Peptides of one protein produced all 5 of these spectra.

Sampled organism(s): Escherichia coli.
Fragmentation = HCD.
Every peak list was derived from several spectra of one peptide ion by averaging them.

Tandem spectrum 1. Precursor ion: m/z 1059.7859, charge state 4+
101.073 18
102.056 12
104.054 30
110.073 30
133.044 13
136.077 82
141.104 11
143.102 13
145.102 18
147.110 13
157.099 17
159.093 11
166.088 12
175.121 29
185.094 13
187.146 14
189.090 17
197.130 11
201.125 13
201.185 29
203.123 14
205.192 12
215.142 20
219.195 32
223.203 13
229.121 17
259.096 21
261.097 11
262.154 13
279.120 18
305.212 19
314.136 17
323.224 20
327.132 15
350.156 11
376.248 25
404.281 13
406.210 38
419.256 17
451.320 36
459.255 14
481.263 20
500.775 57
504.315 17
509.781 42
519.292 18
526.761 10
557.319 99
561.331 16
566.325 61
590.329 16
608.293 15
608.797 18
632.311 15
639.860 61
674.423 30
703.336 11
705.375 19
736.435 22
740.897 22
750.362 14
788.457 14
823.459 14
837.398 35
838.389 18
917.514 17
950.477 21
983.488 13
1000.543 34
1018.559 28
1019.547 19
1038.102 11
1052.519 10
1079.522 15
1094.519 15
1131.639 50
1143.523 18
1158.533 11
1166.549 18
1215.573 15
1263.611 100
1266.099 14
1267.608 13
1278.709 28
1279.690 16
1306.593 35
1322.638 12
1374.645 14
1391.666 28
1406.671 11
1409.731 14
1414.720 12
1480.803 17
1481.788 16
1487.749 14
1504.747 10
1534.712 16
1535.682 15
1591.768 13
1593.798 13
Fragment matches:
* 175.121 = y1 +R
* 262.154 = y2 +S
* 406.210 = y4 +GS
* 519.292 = y5 +L
* 590.329 = y6 +A
* 750.362 = y7 +C(cam)
* 837.398 = y8 +S
* 950.477 = y9 +L
* 1079.522 = y10 +E
* 1166.549 = y11 +S
* 1263.611 = y12 +P
* 632.311 = y12^2
* 1391.666 = y13 +Q
* 1504.747 = y14 +I
* 1591.768 = y15 +S
* 1158.533 = y21^2
* 376.248 = b1 +(itraq8)-A
* 504.315 = b2 +Q
* 561.331 = b3 +G
* 674.423 = b4 +I
* 788.457 = b5 +N
* 917.514 = b6 +E
* 1018.559 = b7 +T
* 1131.639 = b8 +L
* 1278.709 = b9 +F
* 1409.731 = b10 +M
* 1480.803 = b11 +A
* 166.088 = y3-H2O^2
* 1374.645 = y13-NH3
* 1487.749 = y14-NH3
* 1000.543 = b7-H2O
* 1414.720 = b23-NH3^2
* 314.136 = PSE internal
* 350.156 = FMA internal
* 101.073 = immonium Q
* 102.056 = immonium E
* 104.054 = immonium M
* 110.073 = immonium H
* 133.044 = immonium C(cam)
* 305.212 = intact tag
* 838.389 = y8 isotope
* 1019.547 = b7 isotope
* 1481.788 = b11 isotope
Suggested sequence: (itraq8)-AQGINETLFMALITLESQENHSIQPSELSC(cam)ALGSSR (confidence 99%)

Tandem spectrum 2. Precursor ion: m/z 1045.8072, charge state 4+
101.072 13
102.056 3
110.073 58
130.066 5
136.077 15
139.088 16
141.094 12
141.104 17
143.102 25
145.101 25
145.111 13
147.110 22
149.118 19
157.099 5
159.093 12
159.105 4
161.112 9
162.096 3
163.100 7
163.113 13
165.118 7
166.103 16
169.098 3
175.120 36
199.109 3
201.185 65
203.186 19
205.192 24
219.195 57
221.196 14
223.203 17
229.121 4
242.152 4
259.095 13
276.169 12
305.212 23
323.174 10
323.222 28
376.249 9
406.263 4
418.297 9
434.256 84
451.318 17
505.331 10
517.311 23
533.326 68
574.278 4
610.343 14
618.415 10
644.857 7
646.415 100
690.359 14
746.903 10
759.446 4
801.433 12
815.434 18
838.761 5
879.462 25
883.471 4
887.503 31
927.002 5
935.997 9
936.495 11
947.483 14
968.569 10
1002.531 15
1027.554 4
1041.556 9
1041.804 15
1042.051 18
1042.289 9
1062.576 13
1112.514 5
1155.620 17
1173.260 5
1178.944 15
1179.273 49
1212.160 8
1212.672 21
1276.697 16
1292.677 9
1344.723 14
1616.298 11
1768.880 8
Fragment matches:
* 175.120 = y1 +R
* 276.169 = y2 +T
* 517.311 = y4 +QI
* 759.446 = y6 +LE
* 887.503 = y7 +Q
* 1002.531 = y8 +D
* 883.471 = y12^2
* 927.002 = y13^2 +S
* 1062.576 = y16^2 +SAL
* 1155.620 = y17^2 +W
* 1212.160 = y18^2 +L
* 1344.723 = y20^2 +HQ
* 434.256 = b1 +(itraq8)-E
* 533.326 = b2 +V
* 646.415 = b3 +L
* 968.569 = b6 +PPQ
* 610.343 = b8^2 +HN
* 690.359 = b9^2 +C(cam)
* 746.903 = b10^2 +L
* 815.434 = b11^2 +H
* 879.462 = b12^2 +Q
* 935.997 = b13^2 +L
* 1178.944 = b25^3
* 406.263 = a1
* 505.331 = a2
* 618.415 = a3
* 1041.556 = precursor-NH3^4
* 242.152 = QL internal
* 323.174 = PPQ internal
* 574.278 = PPQHN internal
* 101.072 = immonium Q
* 102.056 = immonium E
* 110.073 = immonium H
* 159.093 = immonium W
* 305.212 = intact tag
* 936.495 = b13^2 isotope
* 1041.804 = precursor-NH3^4 isotope
* 1042.051 = precursor-NH3^4 2nd isotope
* 1042.289 = precursor-NH3^4 3rd isotope
* 1179.273 = b25^3 isotope
* 1212.672 = y18^2 isotope
Suggested sequence: (itraq8)-EVLPPQHNC(cam)LHQLWSALSTTEK(itraq8)DQLEQITR (confidence 99%)

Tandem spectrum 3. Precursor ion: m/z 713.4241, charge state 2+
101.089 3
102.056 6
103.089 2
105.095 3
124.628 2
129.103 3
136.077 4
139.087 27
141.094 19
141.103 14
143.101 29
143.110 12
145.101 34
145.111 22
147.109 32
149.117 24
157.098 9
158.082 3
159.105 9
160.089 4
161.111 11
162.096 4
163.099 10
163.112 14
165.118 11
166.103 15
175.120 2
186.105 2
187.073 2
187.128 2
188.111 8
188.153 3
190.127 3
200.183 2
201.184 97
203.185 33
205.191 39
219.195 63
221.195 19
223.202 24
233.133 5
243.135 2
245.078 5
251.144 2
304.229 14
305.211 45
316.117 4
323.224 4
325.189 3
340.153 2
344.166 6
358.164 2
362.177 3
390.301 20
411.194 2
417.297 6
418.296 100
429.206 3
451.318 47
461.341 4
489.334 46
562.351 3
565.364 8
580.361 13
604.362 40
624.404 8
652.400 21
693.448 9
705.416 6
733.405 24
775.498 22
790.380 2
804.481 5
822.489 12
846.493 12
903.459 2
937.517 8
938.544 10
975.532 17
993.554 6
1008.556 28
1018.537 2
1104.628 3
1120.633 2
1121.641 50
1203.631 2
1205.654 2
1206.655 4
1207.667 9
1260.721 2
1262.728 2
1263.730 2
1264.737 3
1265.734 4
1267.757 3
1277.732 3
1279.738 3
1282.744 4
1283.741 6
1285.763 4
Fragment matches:
* 451.318 = y1 +K(itraq8)
* 580.361 = y2 +E
* 693.448 = y3 +L
* 822.489 = y4 +E
* 937.517 = y5 +D
* 1008.556 = y6 +A
* 418.296 = b1 +(itraq8)-I
* 489.334 = b2 +A
* 604.362 = b3 +D
* 733.405 = b4 +E
* 846.493 = b5 +L
* 975.532 = b6 +E
* 562.351 = y2-H2O
* 804.481 = y4-H2O
* 390.301 = a1
* 461.341 = a2
* 705.416 = a4
* 316.117 = ADE internal
* 340.153 = DEL-H2O internal
* 358.164 = DEL internal
* 102.056 = immonium E
* 305.211 = intact tag
Suggested sequence: (itraq8)-IADELEK(itraq8) (confidence 99%)

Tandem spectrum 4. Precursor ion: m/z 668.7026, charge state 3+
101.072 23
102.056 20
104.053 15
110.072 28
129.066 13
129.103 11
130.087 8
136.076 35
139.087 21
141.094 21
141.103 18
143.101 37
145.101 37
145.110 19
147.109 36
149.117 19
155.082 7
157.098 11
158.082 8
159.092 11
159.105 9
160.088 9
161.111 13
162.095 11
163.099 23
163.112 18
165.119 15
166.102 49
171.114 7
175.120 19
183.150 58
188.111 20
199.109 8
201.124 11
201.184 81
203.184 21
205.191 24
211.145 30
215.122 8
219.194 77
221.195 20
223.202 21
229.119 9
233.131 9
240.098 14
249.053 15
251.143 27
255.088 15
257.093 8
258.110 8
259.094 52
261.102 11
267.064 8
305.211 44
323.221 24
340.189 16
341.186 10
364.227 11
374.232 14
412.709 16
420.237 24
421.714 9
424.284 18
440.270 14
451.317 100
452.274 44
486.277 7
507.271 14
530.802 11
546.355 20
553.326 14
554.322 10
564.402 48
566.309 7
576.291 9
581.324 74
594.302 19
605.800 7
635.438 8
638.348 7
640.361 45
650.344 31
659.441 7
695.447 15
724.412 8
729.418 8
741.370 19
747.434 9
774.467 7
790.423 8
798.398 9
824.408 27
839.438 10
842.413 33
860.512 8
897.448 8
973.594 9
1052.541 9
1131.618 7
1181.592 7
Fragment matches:
* 451.317 = y1 +K(itraq8)
* 564.402 = y2 +L
* 695.447 = y3 +M
* 420.237 = b1 +(itraq8)-D
* 507.271 = b2 +S
* 594.302 = b3 +S
* 741.370 = b4 +F
* 842.413 = b5 +T
* 1052.541 = b7 +PI
* 1181.592 = b8 +E
* 576.291 = b3-H2O
* 824.408 = b5-H2O
* 566.309 = a3
* 101.072 = immonium Q
* 102.056 = immonium E
* 104.053 = immonium M
* 305.211 = intact tag
Suggested sequence: (itraq8)-DSSFTPIEQMLK(itraq8) (confidence 99%)

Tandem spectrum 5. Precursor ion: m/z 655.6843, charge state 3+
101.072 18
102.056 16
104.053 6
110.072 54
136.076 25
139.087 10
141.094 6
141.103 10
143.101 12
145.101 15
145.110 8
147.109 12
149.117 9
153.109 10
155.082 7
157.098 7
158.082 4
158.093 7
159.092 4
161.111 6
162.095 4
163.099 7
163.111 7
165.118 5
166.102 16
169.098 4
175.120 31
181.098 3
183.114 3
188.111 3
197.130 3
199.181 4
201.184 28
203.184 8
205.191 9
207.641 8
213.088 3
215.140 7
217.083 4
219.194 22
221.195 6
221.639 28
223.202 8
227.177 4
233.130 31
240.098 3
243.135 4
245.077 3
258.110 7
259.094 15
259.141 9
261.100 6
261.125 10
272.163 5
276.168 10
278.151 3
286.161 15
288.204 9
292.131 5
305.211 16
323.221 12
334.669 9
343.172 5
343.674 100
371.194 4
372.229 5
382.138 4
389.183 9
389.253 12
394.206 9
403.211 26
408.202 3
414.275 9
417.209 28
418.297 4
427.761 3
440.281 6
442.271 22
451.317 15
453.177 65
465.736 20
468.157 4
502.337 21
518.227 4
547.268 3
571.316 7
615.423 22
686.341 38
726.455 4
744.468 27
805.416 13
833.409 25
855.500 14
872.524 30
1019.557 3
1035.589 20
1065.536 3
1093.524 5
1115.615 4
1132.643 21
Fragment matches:
* 175.120 = y1 +R
* 276.168 = y2 +T
* 389.253 = y3 +L
* 502.337 = y4 +L
* 615.423 = y5 +I
* 744.468 = y6 +E
* 872.524 = y7 +Q
* 1035.589 = y8 +Y
* 1132.643 = y9 +P
* 442.271 = b1 +(itraq8)-H
* 221.639 = b1^2
* 571.316 = b2 +E
* 286.161 = b2^2
* 686.341 = b3 +D
* 343.674 = b3^2
* 833.409 = b4 +F
* 417.209 = b4^2
* 465.736 = b5^2 +P
* 1093.524 = b6 +Y
* 547.268 = b6^2
* 158.093 = y1-NH3
* 259.141 = y2-NH3
* 372.229 = y3-NH3
* 726.455 = y6-H2O
* 855.500 = y7-NH3
* 427.761 = y7-H2O^2
* 1115.615 = y9-NH3
* 334.669 = b3-H2O^2
* 408.202 = b4-H2O^2
* 414.275 = a1
* 805.416 = a4
* 1065.536 = a6
* 197.130 = LT-H2O internal
* 199.181 = IL-CO internal
* 215.140 = LT internal
* 217.083 = ED-CO internal
* 227.177 = IL internal
* 233.130 = PY-CO internal
* 240.098 = QE-H2O internal
* 243.135 = EI internal
* 245.077 = ED internal
* 258.110 = QE internal
* 261.125 = PY internal
* 292.131 = YQ internal
* 371.194 = QEI internal
* 389.183 = PYQ internal
* 518.227 = PYQE internal
* 101.072 = immonium Q
* 102.056 = immonium E
* 110.072 = immonium H
* 136.076 = immonium Y
* 305.211 = intact tag
Suggested sequence: (itraq8)-HEDFPYQEILLTR (confidence 99%)

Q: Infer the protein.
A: Transcriptional repressor MprA (mprA, P0ACR9).

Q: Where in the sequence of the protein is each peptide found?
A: DSSFTPIEQMLK (2-13), HEDFPYQEILLTR (19-31), AQGINETLFMALITLESQENHSIQPSELSCALGSSR (50-85), IADELEK (91-97), EVLPPQHNCLHQLWSALSTTEKDQLEQITR (127-156).

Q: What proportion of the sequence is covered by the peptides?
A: 98 of its 176 residues (56%).